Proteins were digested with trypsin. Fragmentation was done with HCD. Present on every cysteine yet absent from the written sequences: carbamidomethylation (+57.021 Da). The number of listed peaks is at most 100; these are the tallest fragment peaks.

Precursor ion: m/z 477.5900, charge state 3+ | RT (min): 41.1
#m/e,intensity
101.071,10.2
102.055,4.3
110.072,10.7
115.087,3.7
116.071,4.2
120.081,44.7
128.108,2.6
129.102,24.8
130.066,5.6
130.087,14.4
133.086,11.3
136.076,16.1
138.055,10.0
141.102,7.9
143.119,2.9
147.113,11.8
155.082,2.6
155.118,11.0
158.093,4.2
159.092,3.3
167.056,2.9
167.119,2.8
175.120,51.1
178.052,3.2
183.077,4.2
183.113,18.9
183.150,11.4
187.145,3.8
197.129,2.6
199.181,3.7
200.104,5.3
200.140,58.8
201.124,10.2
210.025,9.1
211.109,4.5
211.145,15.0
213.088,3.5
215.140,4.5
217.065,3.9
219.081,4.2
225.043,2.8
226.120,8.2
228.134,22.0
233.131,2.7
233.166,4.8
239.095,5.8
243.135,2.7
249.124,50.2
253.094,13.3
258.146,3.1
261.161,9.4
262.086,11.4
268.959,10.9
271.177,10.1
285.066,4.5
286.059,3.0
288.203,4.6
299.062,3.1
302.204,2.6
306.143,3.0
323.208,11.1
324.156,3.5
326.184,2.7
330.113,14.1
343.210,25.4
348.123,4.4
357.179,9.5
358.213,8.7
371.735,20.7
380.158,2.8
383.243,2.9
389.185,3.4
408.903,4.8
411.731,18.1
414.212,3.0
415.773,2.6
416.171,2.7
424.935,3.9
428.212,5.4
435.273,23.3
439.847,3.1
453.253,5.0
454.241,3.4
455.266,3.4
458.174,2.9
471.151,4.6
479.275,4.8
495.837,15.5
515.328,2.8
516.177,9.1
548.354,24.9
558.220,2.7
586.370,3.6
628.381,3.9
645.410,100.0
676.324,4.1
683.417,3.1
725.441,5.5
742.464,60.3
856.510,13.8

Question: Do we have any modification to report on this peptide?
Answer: Yes. Modification entry: oxidation on M5.

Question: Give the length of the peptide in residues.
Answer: 12 residues.

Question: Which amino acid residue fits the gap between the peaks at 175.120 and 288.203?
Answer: A residue mass of 113.084, that of leucine or isoleucine (L/I), matches the observed gap of 113.083.

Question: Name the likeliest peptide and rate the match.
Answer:
- NLEAM[+15.9949]NPPLFLR	0.90

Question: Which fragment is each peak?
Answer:
mz,ion
102.055,immonium E
120.081,immonium F
158.093,y1-NH3
175.120,y1
183.150,internal-PL-CO
200.140,a2
211.109,b2-NH3
211.145,internal-PL
215.140,internal-LE-CO
219.081,internal-AM[+15.9949]
228.134,b2
233.166,internal-LF-CO
243.135,internal-LE
261.161,internal-LF
262.086,internal-M[+15.9949]N
271.177,y2-NH3
288.203,y2
323.208,y5(2+)
330.113,internal-EAM[+15.9949]-H2O
348.123,internal-EAM[+15.9949]
357.179,b3
358.213,internal-PLF
371.735,y6(2+)
428.212,b4
435.273,y3
455.266,internal-PPLF
548.354,y4
558.220,b5-NH3
628.381,y5-NH3
645.410,y5
725.441,y6-NH3
742.464,y6
856.510,y7

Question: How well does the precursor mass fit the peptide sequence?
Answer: Calculated m/z: 477.5869; error: +6.6 ppm.

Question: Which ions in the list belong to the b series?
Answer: b2, b3 and b4.

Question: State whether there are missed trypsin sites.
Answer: None were missed.